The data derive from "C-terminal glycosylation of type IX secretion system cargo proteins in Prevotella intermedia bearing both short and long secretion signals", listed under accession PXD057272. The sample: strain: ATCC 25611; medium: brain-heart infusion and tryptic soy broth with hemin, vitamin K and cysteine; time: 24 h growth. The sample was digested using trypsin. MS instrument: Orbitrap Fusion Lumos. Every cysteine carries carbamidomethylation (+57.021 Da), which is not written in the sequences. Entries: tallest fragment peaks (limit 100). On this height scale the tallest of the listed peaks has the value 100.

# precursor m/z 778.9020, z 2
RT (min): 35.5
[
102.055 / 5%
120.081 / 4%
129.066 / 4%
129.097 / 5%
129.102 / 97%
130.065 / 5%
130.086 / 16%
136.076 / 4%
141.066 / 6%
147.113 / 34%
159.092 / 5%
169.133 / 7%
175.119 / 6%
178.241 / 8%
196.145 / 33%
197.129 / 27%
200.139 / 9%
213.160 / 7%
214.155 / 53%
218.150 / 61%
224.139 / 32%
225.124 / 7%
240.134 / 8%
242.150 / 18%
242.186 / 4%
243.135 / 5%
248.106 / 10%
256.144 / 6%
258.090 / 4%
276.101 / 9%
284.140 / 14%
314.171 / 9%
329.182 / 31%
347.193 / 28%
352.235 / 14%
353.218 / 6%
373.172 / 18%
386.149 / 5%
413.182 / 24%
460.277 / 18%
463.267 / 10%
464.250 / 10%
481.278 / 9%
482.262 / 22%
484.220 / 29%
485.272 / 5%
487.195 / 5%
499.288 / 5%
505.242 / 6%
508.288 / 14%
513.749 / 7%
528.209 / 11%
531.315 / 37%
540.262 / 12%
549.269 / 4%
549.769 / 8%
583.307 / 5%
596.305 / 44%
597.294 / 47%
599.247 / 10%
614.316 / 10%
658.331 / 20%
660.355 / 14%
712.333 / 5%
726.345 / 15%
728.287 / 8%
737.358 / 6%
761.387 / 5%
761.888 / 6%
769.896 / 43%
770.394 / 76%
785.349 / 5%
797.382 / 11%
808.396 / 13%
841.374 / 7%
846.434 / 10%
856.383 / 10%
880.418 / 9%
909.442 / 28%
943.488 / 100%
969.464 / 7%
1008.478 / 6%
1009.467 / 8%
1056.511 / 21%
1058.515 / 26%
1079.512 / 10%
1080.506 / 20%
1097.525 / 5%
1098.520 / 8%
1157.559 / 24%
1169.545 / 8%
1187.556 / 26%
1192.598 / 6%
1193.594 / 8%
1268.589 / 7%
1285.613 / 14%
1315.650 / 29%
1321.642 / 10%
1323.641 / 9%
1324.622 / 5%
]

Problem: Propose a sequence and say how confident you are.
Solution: QLKEDPWEAIEAK (high)

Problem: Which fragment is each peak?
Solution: 147.113 y1, 218.150 y2, 347.193 y3, 460.277 y4, 531.315 y5, 660.355 y6, 846.434 y7, 943.488 y8, 1058.515 y9, 1187.556 y10, 1315.650 y11, 658.331 y11^2, 242.150 b2, 499.288 b4, 614.316 b5, 513.749 b8^2, 1097.525 b9, 549.269 b9^2, 129.102 y1-H2O, 130.086 y1-NH3, 200.139 y2-H2O, 329.182 y3-H2O, 1169.545 y10-H2O, 224.139 b2-H2O, 225.124 b2-NH3, 352.235 b3-H2O, 353.218 b3-NH3, 481.278 b4-H2O, 482.262 b4-NH3, 596.305 b5-H2O, 597.294 b5-NH3, 880.418 b7-NH3, 1008.478 b8-H2O, 1009.467 b8-NH3, 1079.512 b9-H2O, 1080.506 b9-NH3, 540.262 b9-H2O^2, 1192.598 b10-H2O, 1193.594 b10-NH3, 1321.642 b11-H2O, 214.155 a2, 769.896 precursor-H2O^2, 770.394 precursor-NH3^2, 242.186 int(LK), 243.135 int(IE), 256.144 int(PW-CO), 284.140 int(PW), 314.171 int(EAI), 373.172 int(KED), 413.182 int(PWE), 484.220 int(PWEA), 528.209 int(EDPW), 726.345 int(PWEAIE), 102.055 imm E, 159.092 imm W

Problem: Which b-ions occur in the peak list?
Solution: b2, b4, b5, b8 and b9.

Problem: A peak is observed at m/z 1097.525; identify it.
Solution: The peak at m/z 1097.525 is assigned to b9, which represents the first 9 residues (QLKEDPWEA), charge 1+.